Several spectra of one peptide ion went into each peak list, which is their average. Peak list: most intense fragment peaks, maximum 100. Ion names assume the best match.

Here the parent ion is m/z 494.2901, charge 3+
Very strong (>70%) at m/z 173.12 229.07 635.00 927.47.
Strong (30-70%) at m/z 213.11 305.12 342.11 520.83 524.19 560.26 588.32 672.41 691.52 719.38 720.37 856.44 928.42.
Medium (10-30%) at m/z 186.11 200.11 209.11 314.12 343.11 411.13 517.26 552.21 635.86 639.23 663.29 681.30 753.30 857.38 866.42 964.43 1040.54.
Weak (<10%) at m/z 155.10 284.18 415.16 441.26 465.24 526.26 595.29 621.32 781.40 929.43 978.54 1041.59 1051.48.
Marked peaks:
305.12,y3 +SAK
517.26,y5 +LV
588.32,y6 +A
719.38,y7 +M
856.44,y8 +H
927.47,y9 +A
1040.54,y10 +I
520.83,y10^2
635.00,y12^2 +DL
691.52,y13^2 +L
213.11,b2 +VL
441.26,b4 +DL
964.43,b9
200.11,y2-H2O
526.26,a5
720.37,y7 13C
857.38,y8 13C
928.42,y9 13C
1041.59,y10 13C
Assignment: VLDLIAHMALVSAK (prob. 99%)
Modified residues: none
Formula: C67H117N17O18S
Bond coverage: 9 of 13

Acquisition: Sample organism: Zea mays. Fragmented by HCD. The fragment scans are low resolution (about ±0.5 m/z).